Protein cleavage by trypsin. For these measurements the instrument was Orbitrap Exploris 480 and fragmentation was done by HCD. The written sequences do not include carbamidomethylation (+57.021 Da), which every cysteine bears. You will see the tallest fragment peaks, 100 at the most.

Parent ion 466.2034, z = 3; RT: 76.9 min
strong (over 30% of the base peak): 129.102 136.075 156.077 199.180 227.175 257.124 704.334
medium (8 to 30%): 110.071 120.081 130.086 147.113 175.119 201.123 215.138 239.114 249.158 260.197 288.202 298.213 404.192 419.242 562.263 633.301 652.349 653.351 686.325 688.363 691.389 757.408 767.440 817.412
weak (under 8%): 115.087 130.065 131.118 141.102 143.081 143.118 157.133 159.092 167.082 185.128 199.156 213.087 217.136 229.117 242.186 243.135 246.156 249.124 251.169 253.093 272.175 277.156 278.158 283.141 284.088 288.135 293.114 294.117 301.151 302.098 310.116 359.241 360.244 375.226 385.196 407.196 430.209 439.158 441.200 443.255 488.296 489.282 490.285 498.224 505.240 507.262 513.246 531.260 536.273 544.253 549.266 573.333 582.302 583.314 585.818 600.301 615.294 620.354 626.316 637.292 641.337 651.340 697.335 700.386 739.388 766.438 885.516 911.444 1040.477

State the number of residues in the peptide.
Number of residues: 11.

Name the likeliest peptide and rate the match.
GDHEFNDYMIR, 0.99

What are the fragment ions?
| m/z | ion |
|---|---|
| 136.08 | Y immonium |
| 110.07 | H immonium |
| 120.08 | F immonium |
| 288.20 | y2 |
| 175.12 | y1 |
| 419.24 | y3 |
| 582.30 | y4 |
| 283.14 | y4-NH3++ |
| 544.25 | y8++ |
| 439.16 | b4 |
| 310.12 | b3 |
| 697.34 | y5 |